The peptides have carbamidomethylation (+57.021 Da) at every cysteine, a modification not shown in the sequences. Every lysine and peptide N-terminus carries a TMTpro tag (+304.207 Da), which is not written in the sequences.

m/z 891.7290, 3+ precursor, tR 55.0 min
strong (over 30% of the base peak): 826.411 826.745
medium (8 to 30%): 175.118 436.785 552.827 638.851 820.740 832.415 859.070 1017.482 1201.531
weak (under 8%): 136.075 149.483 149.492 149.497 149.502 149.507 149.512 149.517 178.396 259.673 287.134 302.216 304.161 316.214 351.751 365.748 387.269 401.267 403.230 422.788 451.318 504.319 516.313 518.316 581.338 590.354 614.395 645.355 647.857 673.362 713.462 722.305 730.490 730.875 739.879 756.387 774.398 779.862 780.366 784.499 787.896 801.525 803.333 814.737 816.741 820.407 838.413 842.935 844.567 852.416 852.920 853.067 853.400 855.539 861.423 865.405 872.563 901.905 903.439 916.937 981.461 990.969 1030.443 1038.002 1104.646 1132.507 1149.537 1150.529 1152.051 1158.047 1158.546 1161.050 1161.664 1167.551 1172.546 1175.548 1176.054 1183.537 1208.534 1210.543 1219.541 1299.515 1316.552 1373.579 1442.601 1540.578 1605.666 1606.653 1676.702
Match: RGLVAAYS[Phospho]GDS[Phospho]DNEEELVER (confidence 0.99)
PTMs: phosphorylation on S8 and phosphorylation on S11; Formula: C99[13C]7H172N28[15N]2O46P2; Theoretical neutral mass: 2672.1693 Da; Precursor error: -1.5 ppm; Backbone bonds with an ion: 16 of 19; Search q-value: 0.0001; Protein: RNA-binding protein 5 (RBM5, P52756); Species: Homo sapiens; Precursor neutral mass: 2672.165 Da; Residues the ladder does not order: R1-G2, S8-D10
Annotation: parent-H3PO4^3+ = 859.070; b_10-H3PO4^2+ = 638.851; y_8 = 1017.482; b_6^2+ = 436.785; y_1 = 175.118; b_8-H3PO4^2+ = 552.827; y_10-H3PO4 = 1201.531; b_7^2+ = 518.316; y_4 = 516.313; b_5^2+ = 401.267; b_6 = 872.563; y_6 = 774.398; b_4^2+ = 365.748; y_7 = 903.439; y_5 = 645.355; y_9 = 1132.507; Imm-Y = 136.075; y_2 = 304.161; y_12-H3PO4 = 1373.579; b_5-NH3 = 784.499; b_9-H3PO4^2+ = 581.338; b_5 = 801.525; y_3 = 403.230; b_4 = 730.490; b_4-NH3 = 713.462; b_6-NH3 = 855.539; y_10 = 1299.515; b_12-H3PO4^2+ M+1 = 780.366; b_3^2+ = 316.214; y_13-H3PO4 = 1540.578; a_6 = 844.567; y_11-H3PO4 = 1316.552; b_3-NH3 = 614.395; b_12-H3PO4^2+ = 779.862; b_8-H3PO4 = 1104.646; b_2^2+ = 259.673; y_2-NH3 = 287.134; b_16-H3PO4^2+ = 1030.443; y_6-H2O = 756.387; b_9-H3PO4 = 1161.664

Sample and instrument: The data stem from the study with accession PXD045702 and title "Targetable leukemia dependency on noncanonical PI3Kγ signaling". This sample is of Homo sapiens origin. Recorded for this sample: extract: phosphopeptide enrichment (Fe-NTA). Digested with trypsin. Mass spectrometer Orbitrap Fusion Lumos, fragmentation HCD.